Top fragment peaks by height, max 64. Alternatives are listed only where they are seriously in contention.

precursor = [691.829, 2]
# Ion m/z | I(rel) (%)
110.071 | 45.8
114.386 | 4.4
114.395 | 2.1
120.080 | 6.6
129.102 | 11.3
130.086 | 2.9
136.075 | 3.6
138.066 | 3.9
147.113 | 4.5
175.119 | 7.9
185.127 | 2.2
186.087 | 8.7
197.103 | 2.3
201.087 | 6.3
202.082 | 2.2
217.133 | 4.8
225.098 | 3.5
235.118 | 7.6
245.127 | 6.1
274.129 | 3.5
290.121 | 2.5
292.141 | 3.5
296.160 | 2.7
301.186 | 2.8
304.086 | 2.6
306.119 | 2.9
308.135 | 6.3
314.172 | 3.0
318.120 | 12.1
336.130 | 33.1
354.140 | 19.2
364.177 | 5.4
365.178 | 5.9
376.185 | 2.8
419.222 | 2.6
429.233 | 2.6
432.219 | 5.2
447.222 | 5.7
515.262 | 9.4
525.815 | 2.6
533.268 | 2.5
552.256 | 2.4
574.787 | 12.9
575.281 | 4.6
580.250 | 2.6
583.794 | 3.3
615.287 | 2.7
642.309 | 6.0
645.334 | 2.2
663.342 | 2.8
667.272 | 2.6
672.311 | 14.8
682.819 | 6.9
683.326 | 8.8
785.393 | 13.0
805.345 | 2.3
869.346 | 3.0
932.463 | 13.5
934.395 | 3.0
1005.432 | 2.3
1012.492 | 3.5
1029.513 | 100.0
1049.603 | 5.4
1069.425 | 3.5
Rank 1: ESHPFLGYNYR
Certainty: 99%
Modified residues: none | Elemental formula: C64H87N17O18 | Bond coverage: 7 of 10 | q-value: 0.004 | Observed mass: 1381.643 Da
Explained peaks: 175.119 (y1) | 615.287 (y4) | 672.311 (y5) | 785.393 (y6) | 932.463 (y7) | 1029.513 (y8) | 515.262 (y8²⁺) | 583.794 (y9²⁺) | 354.140 (b3) | 1012.492 (y8-NH3) | 575.281 (y9-NH3²⁺) | 336.130 (b3-H2O) | 580.250 (b5-H2O) | 682.819 (parent-H2O²⁺) | 197.103 (int SH-CO) | 217.133 (int PF-CO) | 225.098 (int SH) | 235.118 (int HP) | 245.127 (int PF) | 110.071 (imm. H) | 120.080 (imm. F) | 136.075 (imm. Y) | 683.326 (parent-H2O²⁺+i)

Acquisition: The sample derives from Maribacter sp. MAR_2009_72. Conditions of this sample: strain: MAR_2009_72 (DSM 29384); material: cells; medium: HaHa_100V with 0.3 g/L casamino acids; treatment: galactose; dose: 2 g/L; time: harvest at OD600 0.25. The peptides result from digestion with trypsin. Instrument used: Q Exactive HF. Fragmentation used: HCD.